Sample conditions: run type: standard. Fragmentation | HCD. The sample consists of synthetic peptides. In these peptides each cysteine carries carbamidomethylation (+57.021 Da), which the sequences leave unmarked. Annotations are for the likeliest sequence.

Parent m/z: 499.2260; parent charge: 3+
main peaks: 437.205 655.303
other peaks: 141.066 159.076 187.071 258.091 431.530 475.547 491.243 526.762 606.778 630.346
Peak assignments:
- a2, 159.076
- b2, 187.071
- y12 3+, 437.205
- y13 3+, 475.547
- y9 2+, 491.243
- y10 2+, 526.762
- y11 2+, 606.778
- y12 2+, 655.303
Proposed sequence: ADPCAARPCAHGGR
Certainty: 90%
Chemical formula: C58H94N24O19S2
Neutral mass: 1494.656 Da
Order not fixed by the main ion series: A6-R14